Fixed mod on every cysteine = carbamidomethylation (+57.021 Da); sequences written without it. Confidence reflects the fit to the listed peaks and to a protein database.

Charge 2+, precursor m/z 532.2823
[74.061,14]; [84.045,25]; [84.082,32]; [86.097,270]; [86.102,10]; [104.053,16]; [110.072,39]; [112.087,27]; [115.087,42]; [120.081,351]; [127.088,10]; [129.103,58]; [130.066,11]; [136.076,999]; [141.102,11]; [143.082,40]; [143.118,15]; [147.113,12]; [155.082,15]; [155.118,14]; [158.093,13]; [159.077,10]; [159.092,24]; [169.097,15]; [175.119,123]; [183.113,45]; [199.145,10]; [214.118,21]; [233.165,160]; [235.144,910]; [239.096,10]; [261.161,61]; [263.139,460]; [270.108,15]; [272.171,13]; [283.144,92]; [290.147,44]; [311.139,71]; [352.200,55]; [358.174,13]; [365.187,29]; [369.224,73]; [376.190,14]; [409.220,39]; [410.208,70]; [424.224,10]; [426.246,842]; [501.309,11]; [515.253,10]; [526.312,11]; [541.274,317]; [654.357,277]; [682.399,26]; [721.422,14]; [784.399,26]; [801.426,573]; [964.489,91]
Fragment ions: 175.12 = y1, 272.17 = y2, 369.22 = y3, 426.25 = y4, 541.27 = y5, 654.36 = y6, 801.43 = y7, 964.49 = y8, 263.14 = b2, 410.21 = b3, 158.09 = y1-NH3, 352.20 = y3-NH3, 409.22 = y4-NH3, 784.40 = y7-NH3, 235.14 = a2, 127.09 = int. GP-CO, 155.08 = int. GP, 233.17 = int. FL-CO, 261.16 = int. FL, 270.11 = int. DGP, 283.14 = int. YF-CO, 311.14 = int. YF, 376.19 = int. FLD, 424.22 = int. YFL, 86.10 = L/I immonium, 112.09 = R-NH3 immonium, 120.08 = F immonium, 136.08 = Y immonium
Candidate: VYFLDGPPR
Estimated confidence: 0.99
Explained intensity: 90%
Cleavages seen: 8 of 8
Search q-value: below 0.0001
Organism: Paracoccus denitrificans
Observed mass: 1062.550 Da
Residues the ladder does not order: none

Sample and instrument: This sample is of Paracoccus denitrificans PD1222 origin. Proteins were digested with trypsin. Spectra were acquired on Q Exactive.